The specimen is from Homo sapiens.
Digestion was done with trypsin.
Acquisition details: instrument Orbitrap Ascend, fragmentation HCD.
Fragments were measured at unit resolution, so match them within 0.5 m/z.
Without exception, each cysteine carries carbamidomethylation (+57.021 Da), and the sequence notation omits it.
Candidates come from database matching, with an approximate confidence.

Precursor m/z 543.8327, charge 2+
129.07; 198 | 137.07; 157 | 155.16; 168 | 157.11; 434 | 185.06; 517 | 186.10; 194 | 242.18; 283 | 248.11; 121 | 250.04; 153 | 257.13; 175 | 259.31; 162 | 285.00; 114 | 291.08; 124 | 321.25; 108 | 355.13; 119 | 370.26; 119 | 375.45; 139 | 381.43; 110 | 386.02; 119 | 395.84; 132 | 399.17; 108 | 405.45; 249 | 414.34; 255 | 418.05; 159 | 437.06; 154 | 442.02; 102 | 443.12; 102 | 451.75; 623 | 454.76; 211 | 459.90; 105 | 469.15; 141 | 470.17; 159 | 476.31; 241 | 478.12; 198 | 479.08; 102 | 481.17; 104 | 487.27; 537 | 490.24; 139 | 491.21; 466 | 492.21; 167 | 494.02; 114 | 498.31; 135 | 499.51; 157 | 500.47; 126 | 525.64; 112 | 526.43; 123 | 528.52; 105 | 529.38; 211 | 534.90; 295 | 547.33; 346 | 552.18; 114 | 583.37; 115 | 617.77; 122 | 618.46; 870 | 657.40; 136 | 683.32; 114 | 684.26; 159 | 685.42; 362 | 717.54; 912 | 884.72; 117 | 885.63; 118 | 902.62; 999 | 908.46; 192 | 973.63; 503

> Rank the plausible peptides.
IAGQVAAANK[Label:13C(6)15N(2)]K[Label:13C(6)15N(2)], 99%

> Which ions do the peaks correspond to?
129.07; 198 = ? | 137.07; 157 = ? | 155.16; 168 = y1 | 157.11; 434 = a2 | 185.06; 517 = b2 | 186.10; 194 = ? | 242.18; 283 = b3 | 248.11; 121 = ? | 250.04; 153 = ? | 257.13; 175 = ? | 259.31; 162 = ? | 285.00; 114 = ? | 291.08; 124 = ? | 321.25; 108 = ? | 355.13; 119 = ? | 370.26; 119 = b4 | 375.45; 139 = ? | 381.43; 110 = ? | 386.02; 119 = ? | 395.84; 132 = ? | 399.17; 108 = ? | 405.45; 249 = y3 | 414.34; 255 = ? | 418.05; 159 = ? | 437.06; 154 = ? | 442.02; 102 = ? | 443.12; 102 = ? | 451.75; 623 = y9++ | 454.76; 211 = ? | 459.90; 105 = ? | 469.15; 141 = ? | 470.17; 159 = ? | 476.31; 241 = y4 | 478.12; 198 = ? | 479.08; 102 = ? | 481.17; 104 = ? | 487.27; 537 = y10++ | 490.24; 139 = ? | 491.21; 466 = ? | 492.21; 167 = ? | 494.02; 114 = ? | 498.31; 135 = ? | 499.51; 157 = ? | 500.47; 126 = ? | 525.64; 112 = ? | 526.43; 123 = ? | 528.52; 105 = ? | 529.38; 211 = ? | 534.90; 295 = p-H2O++ | 547.33; 346 = y5 | 552.18; 114 = ? | 583.37; 115 = ? | 617.77; 122 = ? | 618.46; 870 = y6 | 657.40; 136 = ? | 683.32; 114 = ? | 684.26; 159 = ? | 685.42; 362 = ? | 717.54; 912 = y7 | 884.72; 117 = ? | 885.63; 118 = ? | 902.62; 999 = y9 | 908.46; 192 = ? | 973.63; 503 = y10

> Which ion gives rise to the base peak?
At m/z 902.62 the ion is y9, which denotes the last 9 residues (GQVAAANKK), charge 1+.